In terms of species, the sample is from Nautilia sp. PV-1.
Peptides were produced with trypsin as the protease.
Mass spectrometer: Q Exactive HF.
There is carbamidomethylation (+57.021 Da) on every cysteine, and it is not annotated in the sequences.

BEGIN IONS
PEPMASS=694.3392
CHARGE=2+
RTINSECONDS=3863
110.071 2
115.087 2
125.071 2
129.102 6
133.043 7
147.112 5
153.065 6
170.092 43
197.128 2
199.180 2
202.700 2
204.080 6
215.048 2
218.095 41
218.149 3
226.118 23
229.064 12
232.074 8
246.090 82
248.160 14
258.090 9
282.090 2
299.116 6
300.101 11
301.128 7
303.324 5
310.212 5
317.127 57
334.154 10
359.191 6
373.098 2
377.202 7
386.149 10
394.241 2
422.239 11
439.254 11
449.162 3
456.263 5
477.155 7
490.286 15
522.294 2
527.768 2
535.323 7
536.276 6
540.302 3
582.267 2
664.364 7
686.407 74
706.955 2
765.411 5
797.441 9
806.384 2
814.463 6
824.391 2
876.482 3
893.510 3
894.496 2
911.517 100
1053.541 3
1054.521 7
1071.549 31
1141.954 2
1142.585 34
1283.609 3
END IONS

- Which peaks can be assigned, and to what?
  y1-H2O = 129.10; imm. C(cam) = 133.04; y1 = 147.11; int(PV) = 197.13; int(AC-CO) = 204.08; a2 = 218.10; int(PQ) = 226.12; b2-NH3 = 229.06; int(AC) = 232.07; b2 = 246.09; y2 = 248.16; int(CP) = 258.09; b3-H2O = 299.12; b3-NH3 = 300.10; int(PVL) = 310.21; b3 = 317.13; y3-H2O = 359.19; y3 = 377.20; int(CPQ) = 386.15; int(PQPV) = 422.24; int(PVLE) = 439.25; a4 = 449.16; y8++ = 456.26; b4 = 477.16; y4 = 490.29; y9-NH3++ = 527.77; int(PQPVL) = 535.32; y9++ = 536.28; int(PVLET) = 540.30; int(PQPVLE) = 664.36; y6 = 686.41; y7-NH3 = 797.44; y7 = 814.46; y8-H2O = 893.51; y8-NH3 = 894.50; y8 = 911.52; y9-H2O = 1053.54; y9-NH3 = 1054.52; y9 = 1071.55; y10 = 1142.59

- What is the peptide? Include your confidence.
  NMACPQPVLETK
ID confidence: 99%